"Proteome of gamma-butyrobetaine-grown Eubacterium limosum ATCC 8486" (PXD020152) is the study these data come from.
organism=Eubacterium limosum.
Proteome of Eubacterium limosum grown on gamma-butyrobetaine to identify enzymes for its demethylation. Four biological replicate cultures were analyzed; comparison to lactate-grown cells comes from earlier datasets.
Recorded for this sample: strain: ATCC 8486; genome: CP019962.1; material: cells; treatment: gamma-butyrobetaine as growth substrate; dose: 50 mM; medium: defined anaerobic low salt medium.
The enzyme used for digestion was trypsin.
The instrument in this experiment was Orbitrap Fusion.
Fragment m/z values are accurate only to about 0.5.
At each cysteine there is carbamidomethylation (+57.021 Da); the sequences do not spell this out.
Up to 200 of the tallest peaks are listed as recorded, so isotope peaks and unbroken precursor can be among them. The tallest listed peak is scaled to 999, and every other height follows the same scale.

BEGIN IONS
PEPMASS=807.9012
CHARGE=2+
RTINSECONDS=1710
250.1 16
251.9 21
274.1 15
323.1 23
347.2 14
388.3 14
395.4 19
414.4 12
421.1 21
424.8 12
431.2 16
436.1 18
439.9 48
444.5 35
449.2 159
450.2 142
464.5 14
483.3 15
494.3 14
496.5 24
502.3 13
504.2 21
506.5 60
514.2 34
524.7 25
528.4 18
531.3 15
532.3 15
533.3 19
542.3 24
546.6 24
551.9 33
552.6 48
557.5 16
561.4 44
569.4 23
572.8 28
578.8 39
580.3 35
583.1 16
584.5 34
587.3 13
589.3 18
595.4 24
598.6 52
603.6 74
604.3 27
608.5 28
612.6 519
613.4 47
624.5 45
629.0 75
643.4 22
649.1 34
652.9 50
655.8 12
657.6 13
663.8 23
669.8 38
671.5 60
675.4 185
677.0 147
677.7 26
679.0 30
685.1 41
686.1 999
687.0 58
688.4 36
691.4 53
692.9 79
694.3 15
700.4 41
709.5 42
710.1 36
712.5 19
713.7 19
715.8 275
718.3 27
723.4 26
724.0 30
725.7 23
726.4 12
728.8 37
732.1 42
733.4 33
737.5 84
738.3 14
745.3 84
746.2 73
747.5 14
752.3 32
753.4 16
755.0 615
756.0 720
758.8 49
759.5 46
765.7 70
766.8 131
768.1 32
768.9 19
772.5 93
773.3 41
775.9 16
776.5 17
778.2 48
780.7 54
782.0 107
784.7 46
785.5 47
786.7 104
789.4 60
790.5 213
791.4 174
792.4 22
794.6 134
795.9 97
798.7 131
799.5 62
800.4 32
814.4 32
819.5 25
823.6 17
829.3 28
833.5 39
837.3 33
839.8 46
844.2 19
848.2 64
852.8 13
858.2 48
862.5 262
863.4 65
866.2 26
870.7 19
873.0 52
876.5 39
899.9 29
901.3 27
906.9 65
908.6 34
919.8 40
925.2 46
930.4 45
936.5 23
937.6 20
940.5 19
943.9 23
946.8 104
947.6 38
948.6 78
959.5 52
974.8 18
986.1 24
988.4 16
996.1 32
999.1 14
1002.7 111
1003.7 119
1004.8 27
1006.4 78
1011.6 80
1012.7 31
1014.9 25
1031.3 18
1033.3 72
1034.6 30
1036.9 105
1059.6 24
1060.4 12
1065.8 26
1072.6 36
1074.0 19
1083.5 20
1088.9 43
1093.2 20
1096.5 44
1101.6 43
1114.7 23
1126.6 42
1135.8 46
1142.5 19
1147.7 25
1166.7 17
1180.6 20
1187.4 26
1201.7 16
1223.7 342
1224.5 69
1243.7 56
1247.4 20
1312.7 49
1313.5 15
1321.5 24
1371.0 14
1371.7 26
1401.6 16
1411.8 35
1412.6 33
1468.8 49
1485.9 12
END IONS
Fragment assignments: 1011.6 y10 | 1126.6 y11 +D | 1223.7 y12 +P | 612.6 y12 2+ | 686.1 y13 2+ +F | 604.3 b5 | 790.5 b7 +GE | 1312.7 b12 | 1411.8 b13 +V | 1468.8 b14 +G | 936.5 y9-H2O | 677.0 y13-H2O 2+ | 798.7 prec-H2O 2+ | 1012.7 y10 isotope | 1224.5 y12 isotope | 1313.5 b12 isotope | 1412.6 b13 isotope
Shortlist: {"MIFPDGENLTGHVGK": "99%"}
PTMs: none; Formula: C71H111N19O22S; Monoisotopic mass: 1613.7872 Da; Precursor mass error: +0.4 ppm; Explained intensity: 24%; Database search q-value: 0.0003